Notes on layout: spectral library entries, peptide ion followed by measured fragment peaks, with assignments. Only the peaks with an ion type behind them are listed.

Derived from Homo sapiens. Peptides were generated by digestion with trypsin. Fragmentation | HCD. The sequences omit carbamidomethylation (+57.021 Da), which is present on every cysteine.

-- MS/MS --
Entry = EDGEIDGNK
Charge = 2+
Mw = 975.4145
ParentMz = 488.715
mz:84.05 int:31 <E-H2O immonium>
mz:84.08 int:46 <K-NH3 immonium>
mz:86.10 int:67 <L/I immonium>
mz:87.06 int:8 <N immonium>
mz:88.04 int:10 <D immonium>
mz:102.06 int:62 <a1>
mz:129.10 int:100 <y1-H2O>
mz:130.09 int:14 <y1-NH3>
mz:147.11 int:37 <y1>
mz:159.08 int:10 <internal GE-CO>
mz:187.07 int:68 <internal GE>
mz:217.08 int:13 <a2>
mz:227.07 int:35 <b2-H2O>
mz:245.08 int:9 <b2>
mz:261.16 int:13 <y2>
mz:302.10 int:9 <b3>
mz:318.18 int:47 <y3>
mz:413.13 int:13 <b4-H2O>
mz:433.21 int:62 <y4>
mz:546.29 int:43 <y5>
mz:732.35 int:15 <y7>
Probability: 0.99

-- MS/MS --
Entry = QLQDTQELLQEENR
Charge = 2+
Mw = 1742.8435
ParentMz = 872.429
mz:175.12 int:31 <y1>
mz:214.16 int:70 <a2>
mz:224.14 int:36 <b2-H2O>
mz:225.12 int:25 <b2-NH3>
mz:242.15 int:39 <b2>
mz:244.09 int:21 <internal QD>
mz:289.16 int:40 <y2>
mz:327.13 int:21 <internal QDT-H2O>
mz:345.14 int:11 <internal QDT>
mz:352.20 int:21 <b3-H2O>
mz:353.18 int:53 <b3-NH3>
mz:370.21 int:20 <b3>
mz:418.21 int:39 <y3>
mz:467.23 int:30 <b4-H2O>
mz:468.21 int:21 <b4-NH3>
mz:547.25 int:64 <y4>
mz:569.26 int:47 <b5-NH3>
mz:657.30 int:16 <y5-H2O>
mz:658.29 int:19 <y5-NH3>
mz:675.31 int:87 <y5>
mz:788.39 int:100 <y6>
mz:826.36 int:37 <b7-NH3>
mz:863.43 int:83 <p-H2O++>
mz:863.93 int:100 <p-H2O++ iso1>
mz:901.48 int:75 <y7>
mz:1030.52 int:77 <y8>
mz:1141.56 int:16 <y9-NH3>
mz:1158.58 int:49 <y9>
mz:1259.63 int:53 <y10>
mz:1374.65 int:60 <y11>
mz:1485.69 int:19 <y12-NH3>
mz:1502.71 int:43 <y12>
Probability: 0.99